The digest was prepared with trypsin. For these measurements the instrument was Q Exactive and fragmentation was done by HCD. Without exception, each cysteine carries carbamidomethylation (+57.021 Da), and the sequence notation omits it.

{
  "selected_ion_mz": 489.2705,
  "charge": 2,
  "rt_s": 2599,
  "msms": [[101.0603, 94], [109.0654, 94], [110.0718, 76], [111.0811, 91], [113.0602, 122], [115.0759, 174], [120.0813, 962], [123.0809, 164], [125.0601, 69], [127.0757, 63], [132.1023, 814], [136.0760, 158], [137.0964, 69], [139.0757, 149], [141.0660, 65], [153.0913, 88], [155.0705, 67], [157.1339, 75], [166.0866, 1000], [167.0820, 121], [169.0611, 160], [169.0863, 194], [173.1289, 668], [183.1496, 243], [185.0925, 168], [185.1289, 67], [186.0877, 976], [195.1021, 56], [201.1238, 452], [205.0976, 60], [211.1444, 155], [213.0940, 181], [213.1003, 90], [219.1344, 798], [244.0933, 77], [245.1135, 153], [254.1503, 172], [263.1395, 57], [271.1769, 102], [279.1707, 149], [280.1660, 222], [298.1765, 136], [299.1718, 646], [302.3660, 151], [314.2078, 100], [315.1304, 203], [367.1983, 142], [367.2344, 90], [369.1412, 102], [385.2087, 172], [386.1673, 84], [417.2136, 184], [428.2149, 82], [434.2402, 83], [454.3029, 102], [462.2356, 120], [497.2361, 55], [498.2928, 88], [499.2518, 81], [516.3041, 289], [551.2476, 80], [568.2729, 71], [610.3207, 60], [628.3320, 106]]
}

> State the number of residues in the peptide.
It contains 9 residues.

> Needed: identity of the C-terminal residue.
Leucine or isoleucine (L/I).

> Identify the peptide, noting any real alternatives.
ANLYPSLSL
Estimated probability: 98%

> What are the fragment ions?
132.1023  y1
136.0760  immonium Y
169.0611  b2-17
186.0877  b2
201.1238  y2-18
219.1344  y2
271.1769  a3
280.1660  int PSL-18
298.1765  int PSL
299.1718  b3
314.2078  y3-18
385.2087  int PSLS
434.2402  a4
462.2356  b4
498.2928  y5-18
516.3041  y5

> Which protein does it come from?
Transporter (C3928_12940, A0A2S6EWA1), residues 309 to 317; number of other genes with the same peptide: 4.

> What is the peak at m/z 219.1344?
The ion observed at m/z 219.1344 is y2. It represents the last 2 residues (SL), charge 1+.

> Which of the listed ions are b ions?
b2, b3 and b4.

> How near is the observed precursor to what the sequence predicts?
+3.6 ppm, based on a calculated m/z of 489.2687.